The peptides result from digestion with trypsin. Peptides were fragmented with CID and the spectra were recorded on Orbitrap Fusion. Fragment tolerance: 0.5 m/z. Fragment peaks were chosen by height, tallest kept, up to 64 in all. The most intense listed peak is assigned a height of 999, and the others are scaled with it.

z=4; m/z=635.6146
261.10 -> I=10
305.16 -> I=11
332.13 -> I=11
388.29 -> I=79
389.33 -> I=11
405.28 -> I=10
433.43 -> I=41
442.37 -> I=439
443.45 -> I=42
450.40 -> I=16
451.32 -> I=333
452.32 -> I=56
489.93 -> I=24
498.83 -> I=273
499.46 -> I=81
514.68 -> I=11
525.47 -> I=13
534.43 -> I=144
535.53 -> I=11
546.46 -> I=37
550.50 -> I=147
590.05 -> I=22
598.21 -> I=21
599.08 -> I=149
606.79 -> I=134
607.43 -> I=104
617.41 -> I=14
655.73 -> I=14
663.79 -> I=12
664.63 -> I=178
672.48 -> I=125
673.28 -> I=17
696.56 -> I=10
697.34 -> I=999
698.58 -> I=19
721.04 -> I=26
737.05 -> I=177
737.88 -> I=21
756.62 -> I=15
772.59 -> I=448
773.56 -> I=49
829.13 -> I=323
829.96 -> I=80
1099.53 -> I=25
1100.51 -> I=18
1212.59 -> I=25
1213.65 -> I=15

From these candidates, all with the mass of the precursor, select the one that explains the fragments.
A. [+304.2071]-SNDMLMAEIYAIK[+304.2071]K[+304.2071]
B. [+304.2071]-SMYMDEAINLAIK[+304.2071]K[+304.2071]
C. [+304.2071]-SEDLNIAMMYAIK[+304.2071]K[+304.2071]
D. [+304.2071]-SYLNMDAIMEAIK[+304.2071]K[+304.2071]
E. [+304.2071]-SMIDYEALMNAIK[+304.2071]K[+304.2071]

The answer is D. Matched b and y ions: 7 for A, 5 for B, 5 for C, 11 for D and 6 for E.

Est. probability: 99%
What each peak is: 442.37 = y(2) 2+; 451.32 = y(1); 452.32 = y(1) M+1; 498.83 = y(3) 2+ or y(8)-H2O 3+; 534.43 = y(4) 2+; 550.50 = b(7) 2+; 599.08 = y(5) 2+; 606.79 = b(8) 2+; 664.63 = y(6) 2+; 672.48 = b(9) 2+; 721.04 = y(7) 2+; 737.05 = b(10) 2+; 772.59 = b(11) 2+; 829.13 = b(12) 2+; 1099.53 = b(7); 1100.51 = b(7) M+1; 1212.59 = b(8); 1213.65 = b(8) M+1